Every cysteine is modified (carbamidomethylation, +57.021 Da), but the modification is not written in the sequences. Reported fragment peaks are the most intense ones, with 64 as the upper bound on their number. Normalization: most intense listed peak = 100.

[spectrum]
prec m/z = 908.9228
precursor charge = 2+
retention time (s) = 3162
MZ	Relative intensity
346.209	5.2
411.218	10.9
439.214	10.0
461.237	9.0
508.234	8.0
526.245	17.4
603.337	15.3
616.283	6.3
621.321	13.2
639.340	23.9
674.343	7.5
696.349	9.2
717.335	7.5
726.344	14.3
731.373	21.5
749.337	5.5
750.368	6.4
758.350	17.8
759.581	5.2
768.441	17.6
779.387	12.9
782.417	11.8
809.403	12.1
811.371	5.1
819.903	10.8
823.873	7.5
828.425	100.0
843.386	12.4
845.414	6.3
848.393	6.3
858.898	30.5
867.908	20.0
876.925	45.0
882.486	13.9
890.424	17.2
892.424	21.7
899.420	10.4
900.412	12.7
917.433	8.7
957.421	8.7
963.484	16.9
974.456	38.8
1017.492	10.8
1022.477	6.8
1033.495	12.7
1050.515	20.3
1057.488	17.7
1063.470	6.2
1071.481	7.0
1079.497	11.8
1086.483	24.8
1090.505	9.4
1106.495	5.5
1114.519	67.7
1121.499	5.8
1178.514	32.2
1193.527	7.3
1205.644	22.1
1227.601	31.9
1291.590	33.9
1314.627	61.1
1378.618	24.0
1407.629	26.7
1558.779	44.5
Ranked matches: {"LGMHSLGM(ox)GGEGGGVDQAK": 0.99}
Molecular formula: C73H121N23O27S2
Mass error: +3.7 ppm
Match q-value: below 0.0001
Marked peaks: y3 (346.209), a4 (411.218), b4 (439.214), y4 (461.237), b5-H2O (508.234), b5 (526.245), b6-H2O (621.321), b6 (639.340), y7 (674.343), b7 (696.349), y16-CH4SO++ (726.344), y8 (731.373), y16-H2O++ (749.337), y16++ (758.350), b8-CH4SO (779.387), y17++ (823.873), b8 (843.386), precursor-CH4SO++ (876.925), y10-H2O (899.420), b9 (900.412), y10 (917.433), b10 (957.421), y11 (974.456), b11-CH4SO (1022.477), y12-CH4SO (1057.488), b12-CH4SO (1079.497), b11 (1086.483), y13-CH4SO (1114.519), y12 (1121.499), y13 (1178.514), y14-CH4SO (1227.601), y14 (1291.590), y15-CH4SO (1314.627), y15 (1378.618), b16-CH4SO (1407.629)

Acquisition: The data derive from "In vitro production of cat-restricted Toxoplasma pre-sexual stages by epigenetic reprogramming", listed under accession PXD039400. The study's record names Homo sapiens and Toxoplasma gondii RH. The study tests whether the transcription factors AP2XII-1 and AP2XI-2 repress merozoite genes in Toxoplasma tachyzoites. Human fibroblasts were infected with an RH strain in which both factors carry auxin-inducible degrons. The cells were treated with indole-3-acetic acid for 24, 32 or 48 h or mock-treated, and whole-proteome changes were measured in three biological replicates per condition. Experimental condition: strain: RH AP2XII-1 mAID / AP2XI-2 mAID; material: infected human foreskin fibroblast cells; genotype: AP2XII-1 and AP2XI-2 conditional double knockdown (auxin-inducible degron); treatment: indole-3-acetic acid (AP2 depletion); time: 48 h; medium: DMEM with 10% fetal bovine serum. Proteins were cut into peptides with trypsin. Source instrument: Q Exactive HF.